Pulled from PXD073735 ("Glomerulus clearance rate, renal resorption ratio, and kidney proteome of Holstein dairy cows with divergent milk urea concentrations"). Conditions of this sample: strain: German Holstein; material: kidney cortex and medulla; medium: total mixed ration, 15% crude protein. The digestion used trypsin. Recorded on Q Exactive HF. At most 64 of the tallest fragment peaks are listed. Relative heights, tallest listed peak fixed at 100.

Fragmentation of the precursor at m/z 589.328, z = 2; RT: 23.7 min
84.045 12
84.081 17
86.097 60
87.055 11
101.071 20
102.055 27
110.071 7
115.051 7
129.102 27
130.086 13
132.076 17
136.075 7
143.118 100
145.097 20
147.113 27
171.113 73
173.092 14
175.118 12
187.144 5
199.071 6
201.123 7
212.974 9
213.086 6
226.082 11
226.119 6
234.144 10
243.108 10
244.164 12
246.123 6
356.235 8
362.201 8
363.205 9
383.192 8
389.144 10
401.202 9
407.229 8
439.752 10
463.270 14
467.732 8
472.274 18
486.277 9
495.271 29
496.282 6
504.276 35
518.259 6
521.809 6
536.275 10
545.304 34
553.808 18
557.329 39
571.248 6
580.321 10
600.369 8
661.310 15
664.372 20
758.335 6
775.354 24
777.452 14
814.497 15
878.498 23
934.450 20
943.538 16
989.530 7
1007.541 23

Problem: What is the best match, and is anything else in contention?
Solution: AVETLKEM[Oxidation]IK, probability 99%

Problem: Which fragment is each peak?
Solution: 84.05: imm. E-H2O, 84.08: imm. K-NH3, 86.10: imm. L/I, 102.06: imm. E, 129.10: y_1-H2O, 130.09: y_1-NH3, 143.12: a_2, 147.11: y_1, 171.11: b_2, 383.19: b_4-H2O, 401.20: b_4, 407.23: y_3, 439.75: y_7 2+, 472.27: y_4-CH4SO, 495.27: y_8-H2O 2+, 496.28: b_5-H2O, 504.28: y_8 2+, 518.26: y_4-H2O, 521.81: y_9-CH4SO 2+, 536.28: y_4, 553.81: y_9 2+, 557.33: prec-CH4SO 2+, 580.32: prec-H2O 2+, 600.37: y_5-CH4SO, 664.37: y_5, 777.45: y_6, 814.50: y_7-CH4SO, 878.50: y_7, 943.54: y_8-CH4SO, 989.53: y_8-H2O, 1007.54: y_8

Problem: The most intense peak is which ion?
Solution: The peak at m/z 143.118 comes from a_2, that is, the first 2 residues (AV), charge 1+, minus CO.

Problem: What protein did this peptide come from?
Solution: Pyruvate kinase (PKM2, Q3ZC87), residues 91 to 100 (other genes whose proteins hold it: 1).